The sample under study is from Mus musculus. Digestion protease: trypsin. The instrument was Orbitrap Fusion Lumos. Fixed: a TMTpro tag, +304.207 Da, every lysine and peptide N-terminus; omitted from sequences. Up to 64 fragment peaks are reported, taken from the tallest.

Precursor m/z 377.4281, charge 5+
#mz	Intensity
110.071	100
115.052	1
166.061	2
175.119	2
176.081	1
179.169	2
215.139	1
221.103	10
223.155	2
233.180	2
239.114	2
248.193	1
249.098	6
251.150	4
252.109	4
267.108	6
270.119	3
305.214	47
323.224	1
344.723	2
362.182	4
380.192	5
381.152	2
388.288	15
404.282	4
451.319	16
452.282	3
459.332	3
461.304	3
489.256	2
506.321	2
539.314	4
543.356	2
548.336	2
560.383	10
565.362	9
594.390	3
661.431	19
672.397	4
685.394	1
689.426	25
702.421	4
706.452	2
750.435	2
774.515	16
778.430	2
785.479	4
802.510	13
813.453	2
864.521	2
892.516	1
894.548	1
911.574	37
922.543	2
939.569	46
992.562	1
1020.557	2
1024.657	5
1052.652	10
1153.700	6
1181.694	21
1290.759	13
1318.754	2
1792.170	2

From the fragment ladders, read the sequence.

The precursor's neutral mass is 1882.104 Da, given m/z 377.4281 and charge 5+.

y ions, from the C-terminus, starting at water plus a proton (19.018):
y1 451.319: +432.301 = K(+304.21)
y2 565.362: +114.043 = N
y3 702.421: +137.059 = H
From: last y ion; to: whole peptide (MH+); difference: 1180.69 = an unresolved gap

For the b series, read from the N-terminus and start from a proton (1.007):
b1 404.282: +403.275 = V with the terminal +304.21
b2 560.383: +156.101 = R
b3 689.426: +129.043 = E
b4 802.510: +113.084 = L/I
b5 939.569: +137.059 = H
b6 1052.652: +113.083 = L/I
b7 1181.694: +129.042 = E
b8 1318.754: +137.060 = H
Mass difference, last b ion to MH+ minus H2O: 546.35 = a gap that fits K(+304.21) + N (order open)

VREIHLEHNK matches; calculated mass 1882.103 Da. These steps cannot tell L from I.

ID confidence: almost certain, 99%
Peak identities:
ion	m/z
y1	451.319
y2	565.362
y3	702.421
b1	404.282
b2	560.383
b3	689.426
b4	802.510
b5	939.569
b6	1052.652
b7	1181.694
b8	1318.754
y2-17	548.336
y3-17	685.394
y4-18	813.453
b2-17	543.356
b3-17	672.397
b4-17	785.479
b5-17	922.543
a3	661.431
a4	774.515
a5	911.574
a6	1024.657
a7	1153.700
a8	1290.759
internal IH-28	223.155
internal EH-28	239.114
internal EH-18	249.098
internal IH	251.150
internal HN	252.109
internal EH	267.108
internal EIH-18	362.182
internal EIH	380.192
internal EHN	381.152
Imm-H	110.071
whole tag	305.214